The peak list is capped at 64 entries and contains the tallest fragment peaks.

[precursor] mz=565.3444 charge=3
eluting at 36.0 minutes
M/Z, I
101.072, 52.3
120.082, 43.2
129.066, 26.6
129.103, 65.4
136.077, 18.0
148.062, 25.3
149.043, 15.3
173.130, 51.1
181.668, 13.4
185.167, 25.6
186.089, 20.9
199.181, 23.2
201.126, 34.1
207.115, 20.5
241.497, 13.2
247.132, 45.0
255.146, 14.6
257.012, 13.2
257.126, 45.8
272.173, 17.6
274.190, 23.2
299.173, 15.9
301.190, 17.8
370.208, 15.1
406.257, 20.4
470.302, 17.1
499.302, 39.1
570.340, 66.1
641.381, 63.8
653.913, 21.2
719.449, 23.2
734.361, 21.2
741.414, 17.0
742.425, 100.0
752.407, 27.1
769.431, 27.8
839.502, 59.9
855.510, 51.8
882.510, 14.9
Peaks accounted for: y(2) +PR 272.173 | y(4) +NL 499.302 | y(5) +A 570.340 | y(6) +A 641.381 | y(7) +T 742.425 | y(8) +L 855.510 | y(13)++ 719.449 | b(2) +AG 129.066 | b(3) +Q 257.126 | b(4) +L 370.208 | b(8) 839.502 | y(2)-NH3 255.146 | a(2) 101.072 | int. GQ 186.089 | int. GQL 299.173 | int. LLDK 470.302
Top hit: AGQLLDKILTAANLPR (confidence 90%)
Modified residues: none
Chemical formula: C75H132N22O22
Calculated monoisotopic mass: 1692.9887 Da
Matched intensity: 51%
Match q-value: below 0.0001
Precursor neutral mass: 1693.011 Da
Order not fixed by the main ion series: A1-G2, L5-I8, N13-L14, P15-R16

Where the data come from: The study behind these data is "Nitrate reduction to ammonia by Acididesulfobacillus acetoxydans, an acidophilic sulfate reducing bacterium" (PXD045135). The biological material was derived from Acididesulfobacillus acetoxydans. Proteins were cut into peptides with trypsin. The peptide ions were fragmented by HCD; the mass spectrometer was Orbitrap Exploris 480.